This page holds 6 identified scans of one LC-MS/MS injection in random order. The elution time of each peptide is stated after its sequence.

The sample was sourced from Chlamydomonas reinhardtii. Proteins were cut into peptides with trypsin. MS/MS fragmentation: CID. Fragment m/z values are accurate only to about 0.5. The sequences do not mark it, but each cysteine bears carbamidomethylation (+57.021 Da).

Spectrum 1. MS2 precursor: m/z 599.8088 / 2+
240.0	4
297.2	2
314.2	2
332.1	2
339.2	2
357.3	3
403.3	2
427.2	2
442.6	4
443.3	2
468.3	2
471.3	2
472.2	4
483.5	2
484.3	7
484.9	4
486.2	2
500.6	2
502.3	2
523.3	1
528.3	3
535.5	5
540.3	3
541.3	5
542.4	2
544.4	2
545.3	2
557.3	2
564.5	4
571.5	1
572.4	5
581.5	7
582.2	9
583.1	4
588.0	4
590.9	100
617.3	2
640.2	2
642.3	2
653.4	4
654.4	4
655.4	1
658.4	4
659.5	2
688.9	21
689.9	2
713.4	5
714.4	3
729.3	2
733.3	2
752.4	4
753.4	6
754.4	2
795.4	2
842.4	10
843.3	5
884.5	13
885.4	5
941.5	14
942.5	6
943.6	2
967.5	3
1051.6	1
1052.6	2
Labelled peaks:
m/z 528.3: y4
m/z 642.3: y5
m/z 713.4: y6
m/z 842.4: y7
m/z 941.5: y8
m/z 535.5: y9++
m/z 357.3: b3
m/z 486.2: b4
m/z 240.0: b2-H2O
m/z 339.2: b3-H2O
m/z 468.3: b4-H2O
m/z 540.3: b5-NH3
m/z 653.4: b6-H2O
m/z 590.9: prec-H2O++
m/z 714.4: y6 iso1
m/z 843.3: y7 iso1
m/z 942.5: y8 iso1
ID: EKVEANFAYK (99%)
tR = 21.8 min

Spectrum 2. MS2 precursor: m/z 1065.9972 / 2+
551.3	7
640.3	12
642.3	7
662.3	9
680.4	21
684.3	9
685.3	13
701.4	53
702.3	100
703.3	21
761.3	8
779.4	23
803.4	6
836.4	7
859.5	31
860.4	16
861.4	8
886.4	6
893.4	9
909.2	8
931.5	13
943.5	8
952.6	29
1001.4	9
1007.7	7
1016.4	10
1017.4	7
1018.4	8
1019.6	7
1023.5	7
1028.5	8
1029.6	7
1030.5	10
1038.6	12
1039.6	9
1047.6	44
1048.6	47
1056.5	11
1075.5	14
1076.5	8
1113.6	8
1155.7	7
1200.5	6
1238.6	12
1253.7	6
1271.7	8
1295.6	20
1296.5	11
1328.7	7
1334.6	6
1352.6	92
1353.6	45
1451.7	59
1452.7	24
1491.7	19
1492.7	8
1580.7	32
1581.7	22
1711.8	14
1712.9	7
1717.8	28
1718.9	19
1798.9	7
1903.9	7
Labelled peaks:
m/z 640.3: y5
m/z 803.4: y6
m/z 860.4: y7
m/z 931.5: y8
m/z 1018.4: y9
m/z 1075.5: y10
m/z 1238.6: y11
m/z 1295.6: y12
m/z 1352.6: y13
m/z 1451.7: y14
m/z 1580.7: y15
m/z 1717.8: y16
m/z 859.5: y16++
m/z 909.2: y17++
m/z 1903.9: y18
m/z 952.6: y18++
m/z 1016.4: y19++
m/z 551.3: b5
m/z 680.4: b6
m/z 779.4: b7
m/z 836.4: b8
m/z 893.4: b9
m/z 1056.5: b10
m/z 1113.6: b11
m/z 1200.5: b12
m/z 1271.7: b13
m/z 1328.7: b14
m/z 1491.7: b15
m/z 1711.8: b17
m/z 1001.4: y9-NH3
m/z 1334.6: y13-H2O
m/z 943.5: y18-H2O++
m/z 662.3: b6-H2O
m/z 761.3: b7-H2O
m/z 1038.6: b10-H2O
m/z 1253.7: b13-H2O
m/z 1028.5: a10
m/z 861.4: y7 iso1
m/z 1039.6: b10-H2O iso1
m/z 1076.5: y10 iso1
m/z 1296.5: y12 iso1
m/z 1353.6: y13 iso1
m/z 1452.7: y14 iso1
m/z 1492.7: b15 iso1
m/z 1581.7: y15 iso1
m/z 1712.9: b17 iso1
m/z 1718.9: y16 iso1
ID: VQSVHEVGGYGSAGYGYSWK (99%)
tR = 38.3 min

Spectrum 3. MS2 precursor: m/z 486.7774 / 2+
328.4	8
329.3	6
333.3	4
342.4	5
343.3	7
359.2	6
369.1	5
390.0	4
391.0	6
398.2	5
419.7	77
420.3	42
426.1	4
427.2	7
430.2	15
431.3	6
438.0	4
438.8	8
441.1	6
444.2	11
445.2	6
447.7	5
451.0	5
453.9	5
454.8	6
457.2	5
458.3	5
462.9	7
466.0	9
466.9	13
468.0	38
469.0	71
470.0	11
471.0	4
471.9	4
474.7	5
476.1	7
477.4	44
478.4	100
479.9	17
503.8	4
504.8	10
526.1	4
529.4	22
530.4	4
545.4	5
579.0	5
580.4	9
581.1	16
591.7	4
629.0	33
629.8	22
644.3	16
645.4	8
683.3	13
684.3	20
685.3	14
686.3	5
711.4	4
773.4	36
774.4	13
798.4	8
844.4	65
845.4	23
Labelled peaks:
m/z 359.2: y3
m/z 430.2: y4
m/z 529.4: y5
m/z 644.3: y6
m/z 773.4: y7
m/z 844.4: y8
m/z 444.2: b4
m/z 798.4: b8
m/z 426.1: b4-H2O
m/z 427.2: b4-NH3
m/z 477.4: prec-H2O++
m/z 431.3: y4 iso1
m/z 530.4: y5 iso1
m/z 645.4: y6 iso1
m/z 774.4: y7 iso1
m/z 845.4: y8 iso1
ID: KAEDVAALR (99%)
tR = 16.5 min

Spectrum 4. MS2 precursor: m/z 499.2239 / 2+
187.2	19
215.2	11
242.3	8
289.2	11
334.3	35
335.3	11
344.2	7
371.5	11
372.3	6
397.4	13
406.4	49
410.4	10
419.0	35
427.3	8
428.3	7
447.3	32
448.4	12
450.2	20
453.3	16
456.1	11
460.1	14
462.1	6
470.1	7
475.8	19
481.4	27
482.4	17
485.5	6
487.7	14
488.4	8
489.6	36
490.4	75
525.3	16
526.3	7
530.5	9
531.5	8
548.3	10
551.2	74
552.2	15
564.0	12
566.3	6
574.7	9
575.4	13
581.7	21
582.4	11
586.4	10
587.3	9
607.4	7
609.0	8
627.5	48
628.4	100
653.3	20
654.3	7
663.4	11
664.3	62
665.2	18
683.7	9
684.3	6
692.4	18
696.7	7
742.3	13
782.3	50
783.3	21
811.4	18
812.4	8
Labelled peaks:
m/z 450.2: y3
m/z 551.2: y4
m/z 664.3: y5
m/z 811.4: y6
m/z 406.4: y6++
m/z 187.2: b2
m/z 334.3: b3
m/z 447.3: b4
m/z 548.3: b5
m/z 490.4: prec-H2O++
m/z 448.4: b4 iso1
m/z 552.2: y4 iso1
m/z 665.2: y5 iso1
m/z 812.4: y6 iso1
ID: DAFLTCDR (99%)
tR = 30.5 min

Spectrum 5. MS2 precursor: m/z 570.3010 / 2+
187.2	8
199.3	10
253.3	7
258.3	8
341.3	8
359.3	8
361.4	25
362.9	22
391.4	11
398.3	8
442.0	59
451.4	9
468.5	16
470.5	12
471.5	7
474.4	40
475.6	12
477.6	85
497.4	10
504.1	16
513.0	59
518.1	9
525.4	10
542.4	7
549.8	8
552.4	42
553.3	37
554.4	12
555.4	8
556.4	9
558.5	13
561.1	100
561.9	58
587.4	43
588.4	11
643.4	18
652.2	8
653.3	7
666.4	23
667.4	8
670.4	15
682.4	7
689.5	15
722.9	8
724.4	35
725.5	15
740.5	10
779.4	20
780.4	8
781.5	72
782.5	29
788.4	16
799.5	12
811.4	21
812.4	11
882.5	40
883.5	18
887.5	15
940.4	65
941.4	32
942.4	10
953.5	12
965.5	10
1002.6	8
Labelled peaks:
m/z 474.4: y3
m/z 587.4: y4
m/z 724.4: y5
m/z 362.9: y5++
m/z 781.5: y6
m/z 391.4: y6++
m/z 882.5: y7
m/z 442.0: y7++
m/z 953.5: y8
m/z 477.6: y8++
m/z 513.0: y9++
m/z 187.2: b2
m/z 258.3: b3
m/z 359.3: b4
m/z 666.4: b7
m/z 779.4: b8
m/z 965.5: b9
m/z 341.3: b4-H2O
m/z 398.3: b5-H2O
m/z 561.1: prec-H2O++
m/z 475.6: y3 iso1
m/z 588.4: y4 iso1
m/z 667.4: b7 iso1
m/z 725.5: y5 iso1
m/z 780.4: b8 iso1
m/z 782.5: y6 iso1
m/z 883.5: y7 iso1
ID: DAATGHLLWR (99%)
tR = 35.8 min

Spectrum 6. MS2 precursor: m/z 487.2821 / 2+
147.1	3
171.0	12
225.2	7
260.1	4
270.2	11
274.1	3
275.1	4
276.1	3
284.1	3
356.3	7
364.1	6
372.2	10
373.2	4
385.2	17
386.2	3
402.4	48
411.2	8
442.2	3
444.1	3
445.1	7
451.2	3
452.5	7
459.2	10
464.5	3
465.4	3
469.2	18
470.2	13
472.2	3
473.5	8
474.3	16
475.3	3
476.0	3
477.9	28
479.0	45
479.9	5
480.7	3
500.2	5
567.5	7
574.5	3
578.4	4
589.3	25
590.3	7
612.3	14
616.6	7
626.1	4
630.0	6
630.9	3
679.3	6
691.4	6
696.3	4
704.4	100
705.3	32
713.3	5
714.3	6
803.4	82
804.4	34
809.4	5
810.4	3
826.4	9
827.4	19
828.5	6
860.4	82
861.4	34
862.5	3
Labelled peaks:
m/z 147.1: y1
m/z 260.1: y2
m/z 474.3: y4
m/z 589.3: y5
m/z 704.4: y6
m/z 803.4: y7
m/z 402.4: y7++
m/z 860.4: y8
m/z 171.0: b2
m/z 270.2: b3
m/z 385.2: b4
m/z 500.2: b5
m/z 714.3: b7
m/z 827.4: b8
m/z 356.3: y3-NH3
m/z 696.3: b7-H2O
m/z 809.4: b8-H2O
m/z 472.2: a5
m/z 386.2: b4 iso1
m/z 475.3: y4 iso1
m/z 590.3: y5 iso1
m/z 705.3: y6 iso1
m/z 804.4: y7 iso1
m/z 810.4: b8-H2O iso1
m/z 828.5: b8 iso1
m/z 861.4: y8 iso1
ID: LGVDDTLIK (99%)
tR = 39.6 min